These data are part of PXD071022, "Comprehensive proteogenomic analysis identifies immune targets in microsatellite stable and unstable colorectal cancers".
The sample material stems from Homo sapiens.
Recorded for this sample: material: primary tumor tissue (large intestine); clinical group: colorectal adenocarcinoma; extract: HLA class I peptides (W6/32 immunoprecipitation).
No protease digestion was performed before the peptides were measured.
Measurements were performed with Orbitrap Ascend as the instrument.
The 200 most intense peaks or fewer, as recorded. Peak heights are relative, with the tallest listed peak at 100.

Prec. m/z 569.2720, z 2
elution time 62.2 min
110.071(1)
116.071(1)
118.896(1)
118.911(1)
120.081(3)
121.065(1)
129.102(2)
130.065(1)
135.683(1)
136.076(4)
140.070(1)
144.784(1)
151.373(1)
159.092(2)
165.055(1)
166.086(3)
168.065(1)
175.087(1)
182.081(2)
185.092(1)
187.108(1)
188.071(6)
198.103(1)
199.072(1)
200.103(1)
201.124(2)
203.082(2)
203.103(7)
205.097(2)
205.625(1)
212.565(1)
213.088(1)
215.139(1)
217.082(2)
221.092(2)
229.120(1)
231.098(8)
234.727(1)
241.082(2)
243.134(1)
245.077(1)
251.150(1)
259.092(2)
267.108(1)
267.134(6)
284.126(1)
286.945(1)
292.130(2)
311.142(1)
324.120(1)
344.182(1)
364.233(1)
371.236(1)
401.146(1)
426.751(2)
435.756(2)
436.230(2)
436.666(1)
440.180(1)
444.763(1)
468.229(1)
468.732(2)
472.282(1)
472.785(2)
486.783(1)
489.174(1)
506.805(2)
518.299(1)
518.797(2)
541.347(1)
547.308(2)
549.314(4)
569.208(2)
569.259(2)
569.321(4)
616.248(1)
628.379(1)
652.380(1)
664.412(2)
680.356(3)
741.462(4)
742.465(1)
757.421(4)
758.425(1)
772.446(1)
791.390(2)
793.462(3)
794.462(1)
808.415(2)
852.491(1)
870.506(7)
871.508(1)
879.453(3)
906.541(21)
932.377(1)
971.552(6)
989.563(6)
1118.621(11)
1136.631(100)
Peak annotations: 120.08: immonium F | 166.09: y_1 | 231.10: a_2 | 241.08: b_2-H2O | 259.09: b_2 | 436.23: y_3 | 440.18: b_4-H2O | 549.31: y_4 | 680.36: y_5 | 791.39: y_6-NH3 | 808.42: y_6 | 879.45: y_7
Ranking:
  EEAQMINRF: 90%
Molecular formula: C48H76N14O16S | Precursor mass error: +0.9 ppm | Share of listed intensity explained: 11% | Backbone bonds with an ion: 6 of 8
Likely interfering peptide: TELERKLTF (2+), giving 267.13: y_2 | 344.18: b_3 | 664.41: y_5 | 757.42: b_6 | 793.46: y_6 | 870.51: b_7 | 906.54: y_7 | 971.55: b_8